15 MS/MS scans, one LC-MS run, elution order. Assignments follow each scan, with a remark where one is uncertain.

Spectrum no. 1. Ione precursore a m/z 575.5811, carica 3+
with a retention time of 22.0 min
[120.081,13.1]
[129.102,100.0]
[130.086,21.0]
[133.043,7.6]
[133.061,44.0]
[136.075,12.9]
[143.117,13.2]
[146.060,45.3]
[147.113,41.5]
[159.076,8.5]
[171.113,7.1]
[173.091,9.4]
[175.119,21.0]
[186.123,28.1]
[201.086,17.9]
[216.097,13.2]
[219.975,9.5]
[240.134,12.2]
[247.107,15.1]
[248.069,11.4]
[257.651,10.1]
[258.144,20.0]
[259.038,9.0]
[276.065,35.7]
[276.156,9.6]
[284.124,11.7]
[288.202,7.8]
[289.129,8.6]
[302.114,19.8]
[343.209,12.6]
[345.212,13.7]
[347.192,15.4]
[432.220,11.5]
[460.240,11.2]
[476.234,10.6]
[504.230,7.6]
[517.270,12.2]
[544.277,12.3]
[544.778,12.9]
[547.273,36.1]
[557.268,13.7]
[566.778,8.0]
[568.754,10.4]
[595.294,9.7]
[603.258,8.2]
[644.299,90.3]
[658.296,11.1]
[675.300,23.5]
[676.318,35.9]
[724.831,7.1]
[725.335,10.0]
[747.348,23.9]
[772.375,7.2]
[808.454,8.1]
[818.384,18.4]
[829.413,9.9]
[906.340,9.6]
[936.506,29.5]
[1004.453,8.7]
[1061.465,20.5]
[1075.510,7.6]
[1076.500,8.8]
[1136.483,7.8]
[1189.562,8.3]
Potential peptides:
1. DC[Carbamidomethyl]VC[Carbamidomethyl]KGGEAAEAEAEK isolated at M+1 (prob. 99%)
Peak assignments: 129.102: y1-H2O | 130.086: y1-NH3 | 133.043: immonium C(cam) | 147.113: y1 | 248.069: a2 | 258.144: y2-H2O | 276.065: b2 | 276.156: y2 | 347.192: y3 | 476.234: y4 | 547.273: y5 | 595.294: y12 2+ | 658.296: y6-H2O | 675.300: y13 2+ | 676.318: y6 | 724.831: y14 2+ | 725.335: y14 2+ M+1 | 747.348: y7 | 818.384: y8 | 906.340: b8 | 1004.453: y10 | 1061.465: y11 | 1189.562: y12

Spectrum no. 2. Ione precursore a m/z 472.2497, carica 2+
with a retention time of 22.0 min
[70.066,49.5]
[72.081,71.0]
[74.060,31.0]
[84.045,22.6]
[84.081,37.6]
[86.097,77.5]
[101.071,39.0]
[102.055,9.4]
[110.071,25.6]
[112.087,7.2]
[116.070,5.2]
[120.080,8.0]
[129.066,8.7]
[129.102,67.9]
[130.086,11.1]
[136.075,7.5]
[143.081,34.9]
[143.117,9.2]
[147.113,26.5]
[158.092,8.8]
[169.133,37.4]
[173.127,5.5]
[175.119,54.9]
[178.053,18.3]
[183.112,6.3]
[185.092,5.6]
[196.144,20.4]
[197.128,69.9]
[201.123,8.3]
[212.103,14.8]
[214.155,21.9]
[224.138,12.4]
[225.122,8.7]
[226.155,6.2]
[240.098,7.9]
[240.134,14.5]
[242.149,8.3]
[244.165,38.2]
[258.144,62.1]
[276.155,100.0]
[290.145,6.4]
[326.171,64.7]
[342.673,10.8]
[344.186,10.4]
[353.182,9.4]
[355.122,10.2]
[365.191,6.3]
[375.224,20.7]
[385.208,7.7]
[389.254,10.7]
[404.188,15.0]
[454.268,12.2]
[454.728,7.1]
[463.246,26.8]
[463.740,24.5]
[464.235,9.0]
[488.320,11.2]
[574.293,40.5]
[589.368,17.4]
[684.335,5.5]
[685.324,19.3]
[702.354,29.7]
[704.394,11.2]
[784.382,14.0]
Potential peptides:
1. QLQGLNDR (prob. 99%)
Peak assignments: 84.045: immonium Q-NH3 | 86.097: immonium L/I | 101.071: a1 | 112.087: immonium R-NH3 | 158.092: y1-NH3 | 175.119: y1 | 214.155: a2 | 224.138: b2-H2O | 225.122: b2-NH3 | 242.149: b2 | 290.145: y2 | 342.673: y6-H2O 2+ | 353.182: b3-NH3 | 404.188: y3 | 463.246: precursor-H2O 2+ | 463.740: precursor-NH3 2+ | 574.293: y5 | 684.335: y6-H2O | 685.324: y6-NH3 | 702.354: y6

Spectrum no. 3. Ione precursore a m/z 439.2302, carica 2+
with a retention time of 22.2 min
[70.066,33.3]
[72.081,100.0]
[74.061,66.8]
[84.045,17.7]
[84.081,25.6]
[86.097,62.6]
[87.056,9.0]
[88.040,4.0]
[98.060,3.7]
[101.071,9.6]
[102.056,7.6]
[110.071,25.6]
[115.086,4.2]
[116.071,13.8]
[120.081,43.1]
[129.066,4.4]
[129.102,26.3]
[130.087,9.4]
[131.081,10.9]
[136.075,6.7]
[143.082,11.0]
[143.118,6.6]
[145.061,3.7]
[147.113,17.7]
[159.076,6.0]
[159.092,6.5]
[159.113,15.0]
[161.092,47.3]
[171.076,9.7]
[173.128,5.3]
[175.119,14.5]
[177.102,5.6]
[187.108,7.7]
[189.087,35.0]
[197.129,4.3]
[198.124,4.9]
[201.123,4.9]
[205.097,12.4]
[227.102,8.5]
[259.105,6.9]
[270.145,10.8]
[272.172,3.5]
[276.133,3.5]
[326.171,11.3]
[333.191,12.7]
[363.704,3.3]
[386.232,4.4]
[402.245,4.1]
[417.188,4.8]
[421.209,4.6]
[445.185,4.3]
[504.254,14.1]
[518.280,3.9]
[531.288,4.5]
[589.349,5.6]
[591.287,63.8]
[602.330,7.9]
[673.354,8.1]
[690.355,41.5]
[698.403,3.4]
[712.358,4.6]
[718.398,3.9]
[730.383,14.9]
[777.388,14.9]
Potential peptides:
1. FGAAEVQR (prob. 85%)
Peak assignments: 72.081: immonium V | 84.045: immonium E-H2O | 101.071: immonium Q | 102.056: immonium E | 120.081: immonium F | 175.119: y1 | 177.102: a2 | 205.097: b2 | 276.133: b3 | 402.245: y3 | 531.288: y4 | 602.330: y5 | 730.383: y7

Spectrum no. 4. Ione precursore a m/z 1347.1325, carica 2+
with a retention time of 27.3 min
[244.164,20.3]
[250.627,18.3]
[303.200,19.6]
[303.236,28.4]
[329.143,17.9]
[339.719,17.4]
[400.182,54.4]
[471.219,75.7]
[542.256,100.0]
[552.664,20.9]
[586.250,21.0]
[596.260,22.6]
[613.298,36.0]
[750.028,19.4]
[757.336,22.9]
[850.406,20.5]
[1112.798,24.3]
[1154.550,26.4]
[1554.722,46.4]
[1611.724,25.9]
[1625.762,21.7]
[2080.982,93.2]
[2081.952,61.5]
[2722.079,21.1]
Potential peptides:
1. [Carbamidomethyl]-AAEAAAAPAESAAPAAGEEPSKEEGEPK (prob. 40%)
Peak assignments: 244.164: y2 | 329.143: b3 | 400.182: b4 | 471.219: b5 | 542.256: b6 | 613.298: b7 | 1554.722: y15 | 1625.762: y16 | 2080.982: y21

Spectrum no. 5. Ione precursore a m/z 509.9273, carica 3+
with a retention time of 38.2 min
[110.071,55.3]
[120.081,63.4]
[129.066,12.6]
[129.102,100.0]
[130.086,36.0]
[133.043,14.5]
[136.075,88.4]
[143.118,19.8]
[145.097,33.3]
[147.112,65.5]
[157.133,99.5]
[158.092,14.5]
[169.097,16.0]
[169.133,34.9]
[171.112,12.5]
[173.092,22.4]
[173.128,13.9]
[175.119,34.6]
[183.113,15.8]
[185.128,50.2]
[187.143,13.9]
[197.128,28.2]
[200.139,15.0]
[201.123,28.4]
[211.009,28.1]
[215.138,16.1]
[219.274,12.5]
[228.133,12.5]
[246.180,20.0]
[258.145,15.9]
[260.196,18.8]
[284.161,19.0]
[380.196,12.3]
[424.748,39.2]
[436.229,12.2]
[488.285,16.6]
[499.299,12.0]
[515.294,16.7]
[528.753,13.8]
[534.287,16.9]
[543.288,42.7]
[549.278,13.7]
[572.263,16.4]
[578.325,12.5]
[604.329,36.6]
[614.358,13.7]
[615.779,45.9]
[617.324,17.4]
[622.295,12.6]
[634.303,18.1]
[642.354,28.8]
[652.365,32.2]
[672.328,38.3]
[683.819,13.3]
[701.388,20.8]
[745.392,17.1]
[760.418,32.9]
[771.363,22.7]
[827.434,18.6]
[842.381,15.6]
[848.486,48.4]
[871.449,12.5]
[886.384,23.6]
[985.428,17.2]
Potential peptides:
1. ALLSSAVDHGSDEVK (prob. 99%)
Peak assignments: 110.071: immonium H | 129.102: y1-H2O | 130.086: y1-NH3 | 147.112: y1 | 157.133: a2 | 185.128: b2 | 246.180: y2 | 258.145: SAV internal | 528.753: y10 2+ | 572.263: y11 2+ | 615.779: y12 2+ | 634.303: y6 | 672.328: y13 2+ | 771.363: y7 | 886.384: y8

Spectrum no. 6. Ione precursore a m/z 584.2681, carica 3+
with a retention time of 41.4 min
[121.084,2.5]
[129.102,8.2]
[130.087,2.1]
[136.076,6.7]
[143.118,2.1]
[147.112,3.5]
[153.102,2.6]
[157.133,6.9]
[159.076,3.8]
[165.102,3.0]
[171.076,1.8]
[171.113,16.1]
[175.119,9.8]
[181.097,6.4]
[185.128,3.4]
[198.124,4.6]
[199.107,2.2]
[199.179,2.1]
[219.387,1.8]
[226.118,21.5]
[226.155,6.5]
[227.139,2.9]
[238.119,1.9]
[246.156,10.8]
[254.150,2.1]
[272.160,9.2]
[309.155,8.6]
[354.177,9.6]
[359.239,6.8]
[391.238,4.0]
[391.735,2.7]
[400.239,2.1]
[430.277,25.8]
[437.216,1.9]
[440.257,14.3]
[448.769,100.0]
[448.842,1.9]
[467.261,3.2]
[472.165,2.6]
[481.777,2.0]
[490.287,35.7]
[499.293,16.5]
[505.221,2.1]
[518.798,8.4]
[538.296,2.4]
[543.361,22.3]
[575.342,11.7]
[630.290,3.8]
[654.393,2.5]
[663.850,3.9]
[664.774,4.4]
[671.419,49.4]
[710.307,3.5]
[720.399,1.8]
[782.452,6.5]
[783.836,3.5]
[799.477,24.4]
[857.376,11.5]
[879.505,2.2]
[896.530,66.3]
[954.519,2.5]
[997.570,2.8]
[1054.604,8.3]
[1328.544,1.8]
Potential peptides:
1. ALFC[Carbamidomethyl]GC[Carbamidomethyl]GHEALTGTEK (prob. 55%)
Peak assignments: 129.102: y1-H2O | 130.087: y1-NH3 | 147.112: y1 | 157.133: a2 | 185.128: b2 | 630.290: y12 2+ | 710.307: y13 2+ | 783.836: y14 2+

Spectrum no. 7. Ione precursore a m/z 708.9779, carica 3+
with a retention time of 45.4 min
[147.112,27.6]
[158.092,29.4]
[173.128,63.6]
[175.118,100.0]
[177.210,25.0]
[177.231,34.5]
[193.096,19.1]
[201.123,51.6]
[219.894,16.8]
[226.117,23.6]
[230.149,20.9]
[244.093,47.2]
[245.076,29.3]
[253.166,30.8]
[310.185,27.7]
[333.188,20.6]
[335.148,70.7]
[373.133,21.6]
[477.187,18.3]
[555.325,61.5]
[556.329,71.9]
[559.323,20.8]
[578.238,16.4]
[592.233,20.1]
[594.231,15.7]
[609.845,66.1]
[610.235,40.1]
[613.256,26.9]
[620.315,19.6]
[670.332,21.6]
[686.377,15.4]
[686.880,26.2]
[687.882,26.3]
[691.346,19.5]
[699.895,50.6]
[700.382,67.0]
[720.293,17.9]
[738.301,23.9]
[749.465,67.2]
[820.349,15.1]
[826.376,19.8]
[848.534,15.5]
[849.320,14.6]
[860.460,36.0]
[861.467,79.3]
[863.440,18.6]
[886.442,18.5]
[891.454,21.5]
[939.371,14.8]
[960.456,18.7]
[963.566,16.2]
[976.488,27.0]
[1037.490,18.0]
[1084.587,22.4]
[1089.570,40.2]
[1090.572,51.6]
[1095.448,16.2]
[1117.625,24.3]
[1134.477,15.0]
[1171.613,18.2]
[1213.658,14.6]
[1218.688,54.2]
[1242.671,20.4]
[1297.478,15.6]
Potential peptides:
1. AGDELTKLGEEDEQGW[Dioxidation]C[Carbamidomethyl]R (prob. 40%)
Peak assignments: 158.092: y1-NH3 | 175.118: y1 | 244.093: b3 | 335.148: y2 | 373.133: b4 | 610.235: y4 | 738.301: y5 | 820.349: y13 2+ | 849.320: y6-H2O | 1297.478: y10

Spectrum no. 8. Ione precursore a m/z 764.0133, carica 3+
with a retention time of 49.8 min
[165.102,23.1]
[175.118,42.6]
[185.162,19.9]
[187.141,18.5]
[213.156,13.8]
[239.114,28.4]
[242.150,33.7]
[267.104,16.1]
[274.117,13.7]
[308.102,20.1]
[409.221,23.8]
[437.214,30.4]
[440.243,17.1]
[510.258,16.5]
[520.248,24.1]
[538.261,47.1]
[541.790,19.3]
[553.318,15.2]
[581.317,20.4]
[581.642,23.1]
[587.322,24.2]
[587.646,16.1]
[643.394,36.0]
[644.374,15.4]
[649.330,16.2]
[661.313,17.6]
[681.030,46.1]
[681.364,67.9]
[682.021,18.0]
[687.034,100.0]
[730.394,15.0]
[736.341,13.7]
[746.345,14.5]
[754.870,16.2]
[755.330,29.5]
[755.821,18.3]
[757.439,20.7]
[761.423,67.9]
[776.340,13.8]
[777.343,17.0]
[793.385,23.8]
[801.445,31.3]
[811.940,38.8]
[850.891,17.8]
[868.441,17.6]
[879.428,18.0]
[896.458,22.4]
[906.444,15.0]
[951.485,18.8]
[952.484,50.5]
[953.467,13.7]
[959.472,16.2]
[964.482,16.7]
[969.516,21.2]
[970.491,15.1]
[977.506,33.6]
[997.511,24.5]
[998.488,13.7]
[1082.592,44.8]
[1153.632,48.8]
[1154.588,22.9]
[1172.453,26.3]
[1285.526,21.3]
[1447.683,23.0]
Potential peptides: unidentified

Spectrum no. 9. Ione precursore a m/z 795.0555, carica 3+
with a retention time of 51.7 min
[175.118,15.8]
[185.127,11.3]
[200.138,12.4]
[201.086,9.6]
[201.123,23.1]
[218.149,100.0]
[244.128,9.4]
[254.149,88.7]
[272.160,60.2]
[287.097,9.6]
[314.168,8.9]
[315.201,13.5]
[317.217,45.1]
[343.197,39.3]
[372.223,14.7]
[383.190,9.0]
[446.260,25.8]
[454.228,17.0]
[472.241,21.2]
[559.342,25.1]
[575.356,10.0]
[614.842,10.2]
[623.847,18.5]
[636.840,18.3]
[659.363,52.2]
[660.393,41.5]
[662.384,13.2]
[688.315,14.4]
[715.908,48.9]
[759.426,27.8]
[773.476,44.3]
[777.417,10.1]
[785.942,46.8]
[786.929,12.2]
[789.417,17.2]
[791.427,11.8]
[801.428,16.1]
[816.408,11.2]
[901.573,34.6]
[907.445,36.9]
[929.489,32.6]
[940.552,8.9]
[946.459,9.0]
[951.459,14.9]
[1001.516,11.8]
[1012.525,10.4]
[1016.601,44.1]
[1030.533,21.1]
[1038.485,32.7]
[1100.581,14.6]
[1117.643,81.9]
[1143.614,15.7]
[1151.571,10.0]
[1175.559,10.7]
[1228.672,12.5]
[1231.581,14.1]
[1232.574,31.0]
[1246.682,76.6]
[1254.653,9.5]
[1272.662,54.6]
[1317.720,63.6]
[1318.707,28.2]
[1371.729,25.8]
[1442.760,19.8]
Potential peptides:
1. VKATGEESTQAEISC[Carbamidomethyl]ESPFLAK isolated at M+1 (prob. 90%)
Peak assignments: 200.138: y2-H2O | 201.123: y2-NH3 | 218.149: y2 | 575.356: y5 | 662.384: y6 | 791.427: y7 | 951.459: y8 | 1038.485: y9 | 1151.571: y10 | 1231.581: b12

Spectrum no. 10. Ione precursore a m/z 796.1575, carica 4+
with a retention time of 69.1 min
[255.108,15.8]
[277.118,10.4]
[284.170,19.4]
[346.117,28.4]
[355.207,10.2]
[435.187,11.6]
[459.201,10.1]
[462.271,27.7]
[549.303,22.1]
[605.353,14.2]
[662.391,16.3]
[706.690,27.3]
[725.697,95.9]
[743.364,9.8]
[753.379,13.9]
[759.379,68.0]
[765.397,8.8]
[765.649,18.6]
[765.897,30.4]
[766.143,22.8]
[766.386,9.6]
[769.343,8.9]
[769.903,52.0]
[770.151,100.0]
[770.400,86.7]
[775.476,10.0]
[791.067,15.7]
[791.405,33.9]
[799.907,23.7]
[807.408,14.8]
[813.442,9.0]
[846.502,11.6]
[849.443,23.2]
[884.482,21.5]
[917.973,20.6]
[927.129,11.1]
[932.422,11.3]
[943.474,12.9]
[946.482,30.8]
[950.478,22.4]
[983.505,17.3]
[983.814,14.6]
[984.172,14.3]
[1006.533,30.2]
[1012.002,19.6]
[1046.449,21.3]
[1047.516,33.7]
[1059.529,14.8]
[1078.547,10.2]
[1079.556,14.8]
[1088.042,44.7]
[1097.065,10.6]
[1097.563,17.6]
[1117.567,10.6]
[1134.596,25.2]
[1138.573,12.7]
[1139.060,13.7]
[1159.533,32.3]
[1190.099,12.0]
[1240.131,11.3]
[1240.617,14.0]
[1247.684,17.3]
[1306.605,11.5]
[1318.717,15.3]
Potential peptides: no confident match

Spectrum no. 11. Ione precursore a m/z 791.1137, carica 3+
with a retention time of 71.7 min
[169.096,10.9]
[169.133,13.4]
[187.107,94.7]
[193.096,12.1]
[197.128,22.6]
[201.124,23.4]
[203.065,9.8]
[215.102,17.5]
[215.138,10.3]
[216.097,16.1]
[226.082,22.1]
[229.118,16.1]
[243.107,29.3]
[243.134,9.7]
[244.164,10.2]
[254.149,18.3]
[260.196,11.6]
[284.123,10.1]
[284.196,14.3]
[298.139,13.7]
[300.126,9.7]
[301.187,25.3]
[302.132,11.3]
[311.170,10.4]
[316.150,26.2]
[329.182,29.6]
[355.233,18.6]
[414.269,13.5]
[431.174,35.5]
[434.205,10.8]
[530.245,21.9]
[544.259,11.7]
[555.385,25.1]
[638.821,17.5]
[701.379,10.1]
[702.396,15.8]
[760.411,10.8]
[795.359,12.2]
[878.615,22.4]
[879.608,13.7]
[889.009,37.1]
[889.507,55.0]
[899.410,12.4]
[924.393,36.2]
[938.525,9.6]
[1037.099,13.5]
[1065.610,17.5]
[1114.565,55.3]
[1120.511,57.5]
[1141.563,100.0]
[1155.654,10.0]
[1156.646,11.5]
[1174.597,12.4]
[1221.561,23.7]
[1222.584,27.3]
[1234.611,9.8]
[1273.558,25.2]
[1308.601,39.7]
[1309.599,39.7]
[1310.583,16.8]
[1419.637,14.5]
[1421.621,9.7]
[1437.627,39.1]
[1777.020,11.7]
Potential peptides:
1. NQGPVVPESVKN[Deamidated]QDPILPVLVK (prob. 60%)
2. NQGPVVPESVKNQ[Deamidated]DPILPVLVK (prob. 10%)
Peak assignments (first sequence): 226.082: b2-NH3 | 243.107: b2 | 300.126: b3 | 555.385: y5 | 878.615: y8 | 889.009: y16 2+ | 889.507: y16 2+ M+1 | 938.525: y17 2+ | 1777.020: y16

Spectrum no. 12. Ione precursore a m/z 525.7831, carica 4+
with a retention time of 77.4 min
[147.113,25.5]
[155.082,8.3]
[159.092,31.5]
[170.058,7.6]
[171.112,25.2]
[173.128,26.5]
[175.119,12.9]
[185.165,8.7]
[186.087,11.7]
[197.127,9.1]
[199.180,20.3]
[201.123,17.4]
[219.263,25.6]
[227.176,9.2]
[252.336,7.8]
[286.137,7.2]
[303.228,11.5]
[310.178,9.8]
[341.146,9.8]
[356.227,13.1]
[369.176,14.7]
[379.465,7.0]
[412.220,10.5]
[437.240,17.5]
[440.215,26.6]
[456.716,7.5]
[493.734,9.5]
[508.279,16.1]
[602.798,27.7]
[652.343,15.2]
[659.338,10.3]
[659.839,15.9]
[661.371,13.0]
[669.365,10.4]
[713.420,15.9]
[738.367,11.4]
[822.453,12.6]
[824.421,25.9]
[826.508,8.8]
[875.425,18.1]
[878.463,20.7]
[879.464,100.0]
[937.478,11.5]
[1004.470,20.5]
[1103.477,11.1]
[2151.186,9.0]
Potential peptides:
1. NKLQGQLLSIEHEVEAYK isolated at M+1 (prob. 99%)
Peak assignments: 147.113: y1 | 310.178: y2 | 356.227: b3 | 493.734: y8-H2O 2+ | 602.798: y10 2+ | 652.343: b6-NH3 | 659.338: y11 2+ | 659.839: y11 2+ M+1 | 669.365: b6 | 738.367: y6 | 875.425: y7 | 1004.470: y8

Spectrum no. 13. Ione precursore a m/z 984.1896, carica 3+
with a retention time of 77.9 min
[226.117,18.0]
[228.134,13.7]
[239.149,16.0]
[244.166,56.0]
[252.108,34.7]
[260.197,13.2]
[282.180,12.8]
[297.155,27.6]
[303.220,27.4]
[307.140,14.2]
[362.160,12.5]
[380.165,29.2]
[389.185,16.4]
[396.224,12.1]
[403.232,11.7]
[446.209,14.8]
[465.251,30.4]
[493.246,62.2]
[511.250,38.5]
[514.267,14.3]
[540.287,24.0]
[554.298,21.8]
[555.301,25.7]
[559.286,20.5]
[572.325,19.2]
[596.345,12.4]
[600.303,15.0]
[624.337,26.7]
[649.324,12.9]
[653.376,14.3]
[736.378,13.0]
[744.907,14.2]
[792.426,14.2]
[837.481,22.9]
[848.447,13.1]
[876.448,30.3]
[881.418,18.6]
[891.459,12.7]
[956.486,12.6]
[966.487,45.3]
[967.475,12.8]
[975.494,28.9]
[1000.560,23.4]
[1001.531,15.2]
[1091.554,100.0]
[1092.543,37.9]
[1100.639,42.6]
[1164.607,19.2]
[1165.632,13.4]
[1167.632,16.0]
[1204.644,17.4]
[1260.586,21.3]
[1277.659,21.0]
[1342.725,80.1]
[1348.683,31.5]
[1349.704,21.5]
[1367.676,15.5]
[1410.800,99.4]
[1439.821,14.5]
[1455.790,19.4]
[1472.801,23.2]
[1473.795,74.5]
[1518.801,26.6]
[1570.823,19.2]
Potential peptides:
1. QKHPDKDLEQLVGIANYYALLHQQK isolated at M+1 (prob. 85%)
Peak assignments: 239.149: b2-H2O | 403.232: y3 | 511.250: YYAL internal | 540.287: y4 | 653.376: y5 | 736.378: b13-NH3 2+ | 744.907: b13 2+ | 792.426: b14-H2O 2+ | 837.481: y7 | 966.487: b17-H2O 2+ | 975.494: b17 2+ | 1000.560: y8 | 1091.554: b9 | 1092.543: b19 2+ | 1277.659: y10 | 1348.683: y11 | 1518.801: y13

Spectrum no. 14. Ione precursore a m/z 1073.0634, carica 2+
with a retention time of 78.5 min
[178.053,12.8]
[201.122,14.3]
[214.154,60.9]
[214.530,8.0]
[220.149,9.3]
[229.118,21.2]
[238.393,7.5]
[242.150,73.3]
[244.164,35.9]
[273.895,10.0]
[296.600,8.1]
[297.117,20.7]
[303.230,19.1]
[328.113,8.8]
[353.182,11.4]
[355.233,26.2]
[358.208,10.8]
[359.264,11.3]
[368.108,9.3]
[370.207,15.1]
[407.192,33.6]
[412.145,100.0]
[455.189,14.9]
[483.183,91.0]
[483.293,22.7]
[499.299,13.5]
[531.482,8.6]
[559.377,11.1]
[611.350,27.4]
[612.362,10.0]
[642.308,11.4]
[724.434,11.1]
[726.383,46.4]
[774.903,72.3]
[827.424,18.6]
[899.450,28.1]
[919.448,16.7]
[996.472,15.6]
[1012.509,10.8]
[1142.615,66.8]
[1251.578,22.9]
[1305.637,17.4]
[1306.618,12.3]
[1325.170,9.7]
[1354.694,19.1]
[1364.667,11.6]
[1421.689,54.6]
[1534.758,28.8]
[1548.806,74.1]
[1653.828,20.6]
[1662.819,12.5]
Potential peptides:
1. [Carbamidomethyl]-AILQQLGLNSTC[Carbamidomethyl]DDSILVK (prob. 65%)
Peak assignments: 214.154: a2 | 242.150: b2 | 355.233: b3 | 359.264: y3 | 370.207: LQQ internal | 483.293: b4 | 559.377: y5 | 611.350: b5 | 724.434: b6 | 1251.578: y11 | 1364.667: y12 | 1421.689: y13 | 1534.758: y14 | 1662.819: y15

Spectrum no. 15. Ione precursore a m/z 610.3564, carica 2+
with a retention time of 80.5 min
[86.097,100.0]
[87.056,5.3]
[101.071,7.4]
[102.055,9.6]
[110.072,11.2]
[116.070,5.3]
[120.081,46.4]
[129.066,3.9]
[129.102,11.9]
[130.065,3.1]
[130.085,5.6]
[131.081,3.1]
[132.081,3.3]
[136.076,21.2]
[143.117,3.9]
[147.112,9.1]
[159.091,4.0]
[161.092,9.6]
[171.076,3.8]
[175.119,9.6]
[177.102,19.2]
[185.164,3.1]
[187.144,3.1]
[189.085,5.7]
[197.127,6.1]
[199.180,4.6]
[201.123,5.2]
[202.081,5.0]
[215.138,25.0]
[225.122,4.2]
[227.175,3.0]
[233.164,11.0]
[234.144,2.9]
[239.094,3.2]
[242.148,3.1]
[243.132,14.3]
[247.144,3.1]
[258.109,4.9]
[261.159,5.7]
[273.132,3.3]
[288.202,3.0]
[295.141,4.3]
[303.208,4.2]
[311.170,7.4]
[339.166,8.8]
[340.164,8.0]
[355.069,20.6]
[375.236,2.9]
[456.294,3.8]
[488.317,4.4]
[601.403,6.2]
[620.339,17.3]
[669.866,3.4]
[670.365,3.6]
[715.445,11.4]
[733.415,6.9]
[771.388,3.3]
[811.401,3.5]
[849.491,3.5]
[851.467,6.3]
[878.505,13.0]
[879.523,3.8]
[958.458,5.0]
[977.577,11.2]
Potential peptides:
1. EIVYNLLSLR (prob. 99%)
Peak assignments: 86.097: immonium L/I | 87.056: immonium N | 102.055: a1 | 136.076: immonium Y | 175.119: y1 | 199.180: LL-CO internal | 201.123: LS internal | 215.138: a2 | 225.122: b2-H2O | 227.175: LL internal | 243.132: b2 | 288.202: y2 | 375.236: y3 | 488.317: y4 | 601.403: y5 | 715.445: y6 | 878.505: y7 | 977.577: y8

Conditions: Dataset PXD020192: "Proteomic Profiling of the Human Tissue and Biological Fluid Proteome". The biological material was derived from Homo sapiens. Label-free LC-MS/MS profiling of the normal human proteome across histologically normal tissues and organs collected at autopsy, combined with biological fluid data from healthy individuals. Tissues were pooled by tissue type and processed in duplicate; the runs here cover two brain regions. Experimental condition: material: frontal cortex; clinical group: normal. Digestion enzyme: trypsin. Data were collected with HCD fragmentation on Q Exactive HF.